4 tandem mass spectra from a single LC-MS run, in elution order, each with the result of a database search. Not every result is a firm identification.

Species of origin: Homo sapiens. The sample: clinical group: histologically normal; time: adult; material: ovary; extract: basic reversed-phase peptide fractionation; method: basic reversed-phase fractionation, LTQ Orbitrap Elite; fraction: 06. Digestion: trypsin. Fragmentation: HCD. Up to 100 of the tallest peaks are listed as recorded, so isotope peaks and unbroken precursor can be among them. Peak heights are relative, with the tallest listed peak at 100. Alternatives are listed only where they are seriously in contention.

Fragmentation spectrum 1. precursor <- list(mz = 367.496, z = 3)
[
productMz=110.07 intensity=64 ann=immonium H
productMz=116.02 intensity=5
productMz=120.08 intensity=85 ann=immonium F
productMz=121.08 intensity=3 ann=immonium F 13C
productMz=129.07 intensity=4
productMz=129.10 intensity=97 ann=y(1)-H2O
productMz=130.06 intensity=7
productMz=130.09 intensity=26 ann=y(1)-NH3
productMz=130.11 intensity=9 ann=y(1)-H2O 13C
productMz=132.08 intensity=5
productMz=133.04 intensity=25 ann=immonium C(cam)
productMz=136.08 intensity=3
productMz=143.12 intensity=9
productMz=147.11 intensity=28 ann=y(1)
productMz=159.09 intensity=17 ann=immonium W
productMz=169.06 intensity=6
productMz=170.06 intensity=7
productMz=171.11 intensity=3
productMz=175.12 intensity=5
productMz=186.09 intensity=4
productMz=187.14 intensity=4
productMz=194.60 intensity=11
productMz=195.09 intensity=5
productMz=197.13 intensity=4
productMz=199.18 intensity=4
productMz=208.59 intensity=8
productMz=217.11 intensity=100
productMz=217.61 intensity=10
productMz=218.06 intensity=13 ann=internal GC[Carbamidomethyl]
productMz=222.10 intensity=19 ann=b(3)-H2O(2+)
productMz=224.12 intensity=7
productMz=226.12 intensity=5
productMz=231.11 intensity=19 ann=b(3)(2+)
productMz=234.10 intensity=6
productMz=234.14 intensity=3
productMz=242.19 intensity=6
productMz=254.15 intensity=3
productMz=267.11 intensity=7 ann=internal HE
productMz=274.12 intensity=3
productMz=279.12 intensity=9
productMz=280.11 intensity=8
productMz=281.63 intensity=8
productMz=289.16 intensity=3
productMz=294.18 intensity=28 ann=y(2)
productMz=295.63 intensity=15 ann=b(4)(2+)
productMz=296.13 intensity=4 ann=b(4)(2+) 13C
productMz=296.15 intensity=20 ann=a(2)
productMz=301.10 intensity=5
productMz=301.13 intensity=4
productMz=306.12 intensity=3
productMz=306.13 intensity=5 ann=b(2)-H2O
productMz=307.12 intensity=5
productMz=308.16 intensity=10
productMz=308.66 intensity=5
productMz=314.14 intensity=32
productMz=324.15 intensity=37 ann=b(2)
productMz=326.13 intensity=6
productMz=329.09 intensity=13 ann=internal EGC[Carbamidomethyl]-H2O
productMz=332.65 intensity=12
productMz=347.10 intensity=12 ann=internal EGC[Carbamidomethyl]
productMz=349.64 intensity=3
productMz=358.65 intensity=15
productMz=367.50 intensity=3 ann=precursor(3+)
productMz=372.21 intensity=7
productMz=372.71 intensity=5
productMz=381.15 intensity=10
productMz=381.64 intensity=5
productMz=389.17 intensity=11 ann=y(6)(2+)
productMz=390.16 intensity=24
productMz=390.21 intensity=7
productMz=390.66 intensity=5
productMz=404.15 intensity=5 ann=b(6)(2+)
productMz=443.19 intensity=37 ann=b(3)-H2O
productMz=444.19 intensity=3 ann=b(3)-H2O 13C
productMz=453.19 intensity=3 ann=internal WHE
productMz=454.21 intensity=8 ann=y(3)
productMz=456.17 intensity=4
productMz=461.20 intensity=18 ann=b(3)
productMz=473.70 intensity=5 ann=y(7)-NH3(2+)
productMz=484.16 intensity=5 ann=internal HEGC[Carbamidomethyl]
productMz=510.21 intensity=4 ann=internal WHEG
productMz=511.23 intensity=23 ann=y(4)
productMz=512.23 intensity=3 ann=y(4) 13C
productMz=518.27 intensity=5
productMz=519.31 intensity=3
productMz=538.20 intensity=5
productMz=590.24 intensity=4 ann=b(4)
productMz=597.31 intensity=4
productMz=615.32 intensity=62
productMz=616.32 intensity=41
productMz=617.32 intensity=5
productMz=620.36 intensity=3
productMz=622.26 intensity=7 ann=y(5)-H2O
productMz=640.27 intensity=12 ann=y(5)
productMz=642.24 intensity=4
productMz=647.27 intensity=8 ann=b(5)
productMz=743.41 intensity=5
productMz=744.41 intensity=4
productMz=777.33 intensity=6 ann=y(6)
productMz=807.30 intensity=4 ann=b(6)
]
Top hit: HWHEGC[Carbamidomethyl]FK
Reliability: near certain
Elemental formula: C50H65N15O12S
Theoretical neutral mass: 1099.4658 Da
Source protein: Four and a half LIM domains protein 5 (FHL5, Q5TD97)
Residues: 61-68
Order not fixed by the main ion series: H1-W2

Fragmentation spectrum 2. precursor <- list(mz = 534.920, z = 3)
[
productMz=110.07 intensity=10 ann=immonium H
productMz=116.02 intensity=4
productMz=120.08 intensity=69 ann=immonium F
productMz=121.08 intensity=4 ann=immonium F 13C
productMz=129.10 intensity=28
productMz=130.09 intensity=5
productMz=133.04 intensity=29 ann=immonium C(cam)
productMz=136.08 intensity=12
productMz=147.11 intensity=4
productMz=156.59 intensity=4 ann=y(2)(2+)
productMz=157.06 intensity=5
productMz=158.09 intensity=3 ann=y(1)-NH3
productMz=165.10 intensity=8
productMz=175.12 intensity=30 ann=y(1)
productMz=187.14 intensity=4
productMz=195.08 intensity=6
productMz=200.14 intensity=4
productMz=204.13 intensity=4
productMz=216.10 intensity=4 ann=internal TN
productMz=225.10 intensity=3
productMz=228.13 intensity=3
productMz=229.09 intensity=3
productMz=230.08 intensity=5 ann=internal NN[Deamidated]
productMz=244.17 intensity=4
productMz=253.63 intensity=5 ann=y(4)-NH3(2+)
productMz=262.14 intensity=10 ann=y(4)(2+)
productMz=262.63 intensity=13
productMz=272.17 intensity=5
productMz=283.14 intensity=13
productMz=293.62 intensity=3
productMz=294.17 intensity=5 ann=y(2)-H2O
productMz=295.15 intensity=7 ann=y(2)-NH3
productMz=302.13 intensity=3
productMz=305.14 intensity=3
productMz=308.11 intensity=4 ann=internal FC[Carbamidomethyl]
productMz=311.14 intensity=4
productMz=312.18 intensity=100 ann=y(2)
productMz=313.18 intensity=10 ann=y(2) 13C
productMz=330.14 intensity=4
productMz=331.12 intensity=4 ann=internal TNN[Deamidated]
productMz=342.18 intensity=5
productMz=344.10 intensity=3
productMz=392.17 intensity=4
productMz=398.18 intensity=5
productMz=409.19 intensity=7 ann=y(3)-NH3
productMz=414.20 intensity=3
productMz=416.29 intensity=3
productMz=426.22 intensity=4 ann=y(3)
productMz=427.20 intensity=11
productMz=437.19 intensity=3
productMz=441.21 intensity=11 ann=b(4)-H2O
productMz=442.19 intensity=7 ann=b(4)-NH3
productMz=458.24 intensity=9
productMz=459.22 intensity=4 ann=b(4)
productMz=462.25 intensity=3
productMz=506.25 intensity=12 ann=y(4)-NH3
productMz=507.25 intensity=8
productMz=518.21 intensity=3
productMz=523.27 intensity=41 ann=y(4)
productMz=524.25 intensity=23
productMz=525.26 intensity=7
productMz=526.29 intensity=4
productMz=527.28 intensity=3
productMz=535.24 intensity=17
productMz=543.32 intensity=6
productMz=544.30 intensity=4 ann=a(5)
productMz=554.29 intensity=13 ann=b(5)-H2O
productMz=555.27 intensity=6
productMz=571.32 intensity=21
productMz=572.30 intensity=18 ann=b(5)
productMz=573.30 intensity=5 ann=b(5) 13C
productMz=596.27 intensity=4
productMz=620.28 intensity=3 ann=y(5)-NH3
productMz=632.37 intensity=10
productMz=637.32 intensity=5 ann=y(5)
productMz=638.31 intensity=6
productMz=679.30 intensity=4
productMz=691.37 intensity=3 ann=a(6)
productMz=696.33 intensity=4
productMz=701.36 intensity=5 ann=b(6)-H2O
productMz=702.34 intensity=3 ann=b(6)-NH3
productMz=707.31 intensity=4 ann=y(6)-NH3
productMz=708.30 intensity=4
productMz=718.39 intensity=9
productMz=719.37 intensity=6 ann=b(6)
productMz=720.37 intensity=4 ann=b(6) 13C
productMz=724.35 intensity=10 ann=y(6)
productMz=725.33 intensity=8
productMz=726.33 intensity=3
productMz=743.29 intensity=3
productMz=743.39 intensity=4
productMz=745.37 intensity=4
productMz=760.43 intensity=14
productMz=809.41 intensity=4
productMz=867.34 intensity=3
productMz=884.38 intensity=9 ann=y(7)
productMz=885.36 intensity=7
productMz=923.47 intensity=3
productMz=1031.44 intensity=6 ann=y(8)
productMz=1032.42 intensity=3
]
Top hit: KTNN[Deamidated]IFC[Carbamidomethyl]SNPNHR
Reliability: toss-up
Alternative assignments: KTN[Deamidated]NIFC[Carbamidomethyl]SNPNHR [toss-up]
The fragments leave the site open.
Source protein: Protein PML (PML, P29590)
Residues: 183-195

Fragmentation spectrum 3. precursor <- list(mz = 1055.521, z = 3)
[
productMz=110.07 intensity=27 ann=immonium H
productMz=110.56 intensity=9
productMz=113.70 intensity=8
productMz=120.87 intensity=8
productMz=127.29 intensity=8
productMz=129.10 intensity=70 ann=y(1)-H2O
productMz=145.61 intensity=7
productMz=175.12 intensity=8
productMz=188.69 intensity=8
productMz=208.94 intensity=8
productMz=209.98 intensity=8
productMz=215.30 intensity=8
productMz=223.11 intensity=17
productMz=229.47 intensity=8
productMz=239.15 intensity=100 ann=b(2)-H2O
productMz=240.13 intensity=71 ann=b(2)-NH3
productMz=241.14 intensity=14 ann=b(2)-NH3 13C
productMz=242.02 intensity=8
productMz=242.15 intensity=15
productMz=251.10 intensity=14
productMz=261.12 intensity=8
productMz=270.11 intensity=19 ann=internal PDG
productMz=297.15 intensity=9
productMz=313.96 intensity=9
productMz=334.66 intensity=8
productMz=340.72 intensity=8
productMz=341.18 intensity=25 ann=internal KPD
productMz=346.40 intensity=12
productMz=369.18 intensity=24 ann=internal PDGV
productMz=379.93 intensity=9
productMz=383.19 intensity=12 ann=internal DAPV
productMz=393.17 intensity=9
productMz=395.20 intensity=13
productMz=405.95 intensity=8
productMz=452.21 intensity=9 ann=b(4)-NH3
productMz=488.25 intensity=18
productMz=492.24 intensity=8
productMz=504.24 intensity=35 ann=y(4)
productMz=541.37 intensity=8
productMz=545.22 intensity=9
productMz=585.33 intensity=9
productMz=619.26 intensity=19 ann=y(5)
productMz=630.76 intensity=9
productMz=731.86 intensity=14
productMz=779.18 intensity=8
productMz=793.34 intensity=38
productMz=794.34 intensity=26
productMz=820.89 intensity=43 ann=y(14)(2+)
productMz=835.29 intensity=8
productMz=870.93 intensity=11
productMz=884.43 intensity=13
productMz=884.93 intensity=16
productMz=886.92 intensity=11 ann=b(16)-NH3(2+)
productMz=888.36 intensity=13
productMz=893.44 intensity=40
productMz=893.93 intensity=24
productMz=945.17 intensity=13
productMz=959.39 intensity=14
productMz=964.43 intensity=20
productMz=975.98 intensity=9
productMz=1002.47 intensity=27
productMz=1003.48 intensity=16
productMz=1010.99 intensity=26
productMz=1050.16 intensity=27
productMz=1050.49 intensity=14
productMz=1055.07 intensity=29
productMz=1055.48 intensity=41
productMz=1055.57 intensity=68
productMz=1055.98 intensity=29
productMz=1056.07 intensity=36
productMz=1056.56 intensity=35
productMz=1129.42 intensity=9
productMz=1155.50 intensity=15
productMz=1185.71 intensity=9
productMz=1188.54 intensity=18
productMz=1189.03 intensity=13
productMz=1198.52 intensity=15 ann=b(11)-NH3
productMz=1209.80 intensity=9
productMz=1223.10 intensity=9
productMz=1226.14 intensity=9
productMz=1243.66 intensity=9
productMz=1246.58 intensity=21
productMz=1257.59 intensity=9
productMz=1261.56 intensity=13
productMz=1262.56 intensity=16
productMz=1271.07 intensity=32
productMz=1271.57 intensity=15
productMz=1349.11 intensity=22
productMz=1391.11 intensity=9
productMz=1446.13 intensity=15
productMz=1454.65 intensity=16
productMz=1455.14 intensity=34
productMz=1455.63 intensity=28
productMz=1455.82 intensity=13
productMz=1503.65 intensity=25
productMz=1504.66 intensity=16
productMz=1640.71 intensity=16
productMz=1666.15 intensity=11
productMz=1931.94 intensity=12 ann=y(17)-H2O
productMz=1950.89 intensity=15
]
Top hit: QKPDGVFQEDAPVIHQEMIGGLRN[Deamidated]NNEK
Reliability: toss-up
Alternative assignments: QKPDGVFQEDAPVIHQ[Deamidated]EMIGGLRNNNEK [long shot]
The fragments leave the site open.

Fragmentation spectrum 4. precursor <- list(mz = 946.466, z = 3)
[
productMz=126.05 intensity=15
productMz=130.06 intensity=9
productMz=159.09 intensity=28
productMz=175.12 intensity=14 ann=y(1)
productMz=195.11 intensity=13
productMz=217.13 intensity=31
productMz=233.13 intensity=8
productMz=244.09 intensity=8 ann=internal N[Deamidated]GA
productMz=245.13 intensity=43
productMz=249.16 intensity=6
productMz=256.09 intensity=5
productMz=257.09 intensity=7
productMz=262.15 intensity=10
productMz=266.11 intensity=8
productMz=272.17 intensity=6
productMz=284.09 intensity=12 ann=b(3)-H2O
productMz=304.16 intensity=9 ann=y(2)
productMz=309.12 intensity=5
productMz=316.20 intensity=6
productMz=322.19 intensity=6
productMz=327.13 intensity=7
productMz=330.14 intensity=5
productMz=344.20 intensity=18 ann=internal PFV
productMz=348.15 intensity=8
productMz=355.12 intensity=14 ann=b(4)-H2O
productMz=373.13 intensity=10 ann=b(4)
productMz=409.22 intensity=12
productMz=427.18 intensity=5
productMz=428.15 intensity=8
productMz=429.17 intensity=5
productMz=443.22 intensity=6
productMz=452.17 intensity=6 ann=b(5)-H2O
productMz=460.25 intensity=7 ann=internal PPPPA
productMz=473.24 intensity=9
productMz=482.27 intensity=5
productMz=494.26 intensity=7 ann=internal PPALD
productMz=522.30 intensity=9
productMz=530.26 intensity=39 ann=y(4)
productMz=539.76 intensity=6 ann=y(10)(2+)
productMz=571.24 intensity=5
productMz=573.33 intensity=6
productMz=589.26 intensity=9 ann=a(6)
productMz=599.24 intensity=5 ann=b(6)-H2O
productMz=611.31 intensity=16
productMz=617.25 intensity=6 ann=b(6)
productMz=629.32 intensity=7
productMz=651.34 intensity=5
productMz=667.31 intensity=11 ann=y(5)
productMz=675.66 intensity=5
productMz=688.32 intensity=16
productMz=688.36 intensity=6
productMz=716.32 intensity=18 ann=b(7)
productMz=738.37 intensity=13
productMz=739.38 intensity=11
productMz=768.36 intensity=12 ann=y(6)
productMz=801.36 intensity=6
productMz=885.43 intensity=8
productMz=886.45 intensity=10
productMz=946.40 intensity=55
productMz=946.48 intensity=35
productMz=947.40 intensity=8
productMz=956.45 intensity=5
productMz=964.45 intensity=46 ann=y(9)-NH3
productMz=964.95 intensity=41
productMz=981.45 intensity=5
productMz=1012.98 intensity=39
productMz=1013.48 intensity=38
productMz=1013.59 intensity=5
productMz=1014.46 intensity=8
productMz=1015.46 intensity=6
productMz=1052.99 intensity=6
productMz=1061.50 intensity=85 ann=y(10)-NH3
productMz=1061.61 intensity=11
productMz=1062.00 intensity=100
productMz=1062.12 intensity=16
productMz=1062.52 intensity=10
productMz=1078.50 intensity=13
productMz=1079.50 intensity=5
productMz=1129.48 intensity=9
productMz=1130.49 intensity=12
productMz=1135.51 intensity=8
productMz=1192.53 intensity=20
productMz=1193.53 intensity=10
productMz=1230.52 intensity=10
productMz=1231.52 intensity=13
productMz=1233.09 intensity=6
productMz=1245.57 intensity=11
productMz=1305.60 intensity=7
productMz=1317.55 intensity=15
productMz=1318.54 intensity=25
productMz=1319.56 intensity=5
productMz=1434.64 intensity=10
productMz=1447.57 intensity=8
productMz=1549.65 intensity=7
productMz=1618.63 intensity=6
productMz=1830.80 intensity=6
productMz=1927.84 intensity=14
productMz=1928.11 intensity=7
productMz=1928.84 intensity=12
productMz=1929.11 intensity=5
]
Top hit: EN[Deamidated]GAPFVPPPPALDELGGPGGVTHPEER
Reliability: very likely
Elemental formula: C126H189N33O42
Theoretical neutral mass: 2836.3668 Da
Source protein: Homeobox protein ARX (ARX, Q96QS3)
Residues: 177-204
Order not fixed by the main ion series: E1-A4, P5-F6, P8-G18, P19-V22, P25-E26